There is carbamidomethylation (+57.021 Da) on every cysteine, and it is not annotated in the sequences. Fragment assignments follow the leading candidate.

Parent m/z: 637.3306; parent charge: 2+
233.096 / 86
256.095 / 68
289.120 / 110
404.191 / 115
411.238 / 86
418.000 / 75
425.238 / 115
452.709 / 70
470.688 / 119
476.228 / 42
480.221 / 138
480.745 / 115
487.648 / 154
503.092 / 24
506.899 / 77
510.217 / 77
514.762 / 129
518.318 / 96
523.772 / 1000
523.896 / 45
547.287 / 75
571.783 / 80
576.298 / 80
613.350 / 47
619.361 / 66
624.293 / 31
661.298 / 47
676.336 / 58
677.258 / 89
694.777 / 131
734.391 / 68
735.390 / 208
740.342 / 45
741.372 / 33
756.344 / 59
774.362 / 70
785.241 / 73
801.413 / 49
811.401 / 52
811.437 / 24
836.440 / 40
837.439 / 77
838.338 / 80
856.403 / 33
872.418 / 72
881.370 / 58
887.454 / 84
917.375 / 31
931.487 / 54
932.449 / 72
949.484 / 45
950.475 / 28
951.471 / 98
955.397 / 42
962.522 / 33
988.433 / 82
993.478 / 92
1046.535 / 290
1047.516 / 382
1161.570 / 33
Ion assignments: 518.318 (y4) | 619.361 (y5) | 734.391 (y6) | 949.484 (y8) | 1046.535 (y9) | 523.772 (y9(2+)) | 932.449 (y8-NH3) | 514.762 (y9-H2O(2+)) | 571.783 (y10-H2O(2+))
Peptide matches:
#1 INPNTDTLMVR 99%
Error: -2.3 ppm | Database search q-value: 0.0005 | Precursor neutral mass: 1272.647 Da

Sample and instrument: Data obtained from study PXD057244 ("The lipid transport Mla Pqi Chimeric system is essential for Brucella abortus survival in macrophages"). The biological source of the sample is Brucella abortus. The sample: material: cell lysate; extract: Strep-tag affinity pull-down of MpcA (MagStrep XT beads). enzyme=trypsin. The spectra were recorded on timsTOF Pro.